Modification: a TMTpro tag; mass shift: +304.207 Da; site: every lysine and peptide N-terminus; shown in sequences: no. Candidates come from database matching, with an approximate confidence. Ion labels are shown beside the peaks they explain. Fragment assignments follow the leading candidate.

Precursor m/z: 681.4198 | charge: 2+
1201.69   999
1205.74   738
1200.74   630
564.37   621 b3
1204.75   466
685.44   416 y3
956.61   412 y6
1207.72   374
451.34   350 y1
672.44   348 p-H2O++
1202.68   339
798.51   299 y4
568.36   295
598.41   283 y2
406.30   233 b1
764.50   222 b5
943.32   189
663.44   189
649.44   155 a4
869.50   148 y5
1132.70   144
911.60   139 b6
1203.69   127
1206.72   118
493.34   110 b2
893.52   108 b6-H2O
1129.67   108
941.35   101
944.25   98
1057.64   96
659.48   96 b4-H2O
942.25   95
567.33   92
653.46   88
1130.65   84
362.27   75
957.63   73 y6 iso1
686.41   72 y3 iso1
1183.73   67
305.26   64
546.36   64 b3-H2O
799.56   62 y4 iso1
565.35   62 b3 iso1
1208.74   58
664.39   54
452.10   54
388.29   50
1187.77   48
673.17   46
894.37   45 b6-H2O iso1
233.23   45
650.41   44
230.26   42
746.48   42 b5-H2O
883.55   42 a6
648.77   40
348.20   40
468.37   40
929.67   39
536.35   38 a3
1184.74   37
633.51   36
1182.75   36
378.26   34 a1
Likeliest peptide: TSAISFK
Confidence: 99%
Competing matches: n/a
Modified residues: only the fixed ones; Monoisotopic mass: 1360.8211 Da; Bond coverage: 6 of 6; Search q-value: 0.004; From protein: Fatty acid-binding protein, muscle (fabp, Q8INK3); Position in protein: 59-65; Order not shown by the fragments: none

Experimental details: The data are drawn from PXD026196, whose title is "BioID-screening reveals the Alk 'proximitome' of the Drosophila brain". The sample derives from Drosophila melanogaster. The study maps proteins in proximity to the receptor tyrosine kinase Alk in the Drosophila larval brain by in vivo proximity labelling with BirA*, TurboID and miniTurbo fused to endogenous Alk via CRISPR/Cas9 knock-in. Biotinylated proteins were enriched on streptavidin and quantified by multiplexed TMTpro LC-MS/MS against control brains. The sample: material: larval brain; extract: streptavidin pull-down of biotinylated proteins. The peptides come from proteins digested with trypsin. MS instrument: Orbitrap Fusion Lumos | fragmentation: CID. MS2 resolution: low (0.5 m/z tolerance).